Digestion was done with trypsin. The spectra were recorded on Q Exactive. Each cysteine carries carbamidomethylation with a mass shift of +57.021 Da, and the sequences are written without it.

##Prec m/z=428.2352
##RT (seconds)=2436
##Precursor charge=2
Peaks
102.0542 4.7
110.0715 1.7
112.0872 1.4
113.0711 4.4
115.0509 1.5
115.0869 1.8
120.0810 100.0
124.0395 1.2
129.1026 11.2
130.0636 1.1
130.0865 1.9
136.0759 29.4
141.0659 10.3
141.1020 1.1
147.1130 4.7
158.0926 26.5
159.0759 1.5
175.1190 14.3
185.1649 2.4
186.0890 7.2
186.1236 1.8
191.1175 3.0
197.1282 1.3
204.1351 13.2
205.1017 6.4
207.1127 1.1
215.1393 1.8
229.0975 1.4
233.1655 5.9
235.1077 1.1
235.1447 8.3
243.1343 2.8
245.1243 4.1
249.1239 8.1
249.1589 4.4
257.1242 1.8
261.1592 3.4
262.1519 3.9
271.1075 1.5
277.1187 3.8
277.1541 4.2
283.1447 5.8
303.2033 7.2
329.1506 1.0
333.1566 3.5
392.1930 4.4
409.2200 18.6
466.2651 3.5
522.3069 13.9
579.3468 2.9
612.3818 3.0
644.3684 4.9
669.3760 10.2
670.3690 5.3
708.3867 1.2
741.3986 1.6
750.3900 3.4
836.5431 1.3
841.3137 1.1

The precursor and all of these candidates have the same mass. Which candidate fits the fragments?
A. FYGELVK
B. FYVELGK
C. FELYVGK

C = FELYVGK.

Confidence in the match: high
Matched peaks:
- immonium E, 102.0542
- immonium F, 120.0810
- y1-18, 129.1026
- y1-17, 130.0865
- immonium Y, 136.0759
- y1, 147.1130
- y2-18, 186.1236
- y2, 204.1351
- int. EL-28, 215.1393
- int. EL, 243.1343
- a2, 249.1239
- int. LY-28, 249.1589
- b2, 277.1187
- int. LY, 277.1541
- y3, 303.2033
- y4, 466.2651
- y5, 579.3468
- y6, 708.3867
Another precursor seems to contribute: NAFIFSR, 2+, precursor 427.73. Ions: y1 175.1190, b2 186.0890, y2 262.1519, b3 333.1566, y3 409.2200, y4 522.3069, y5 669.3760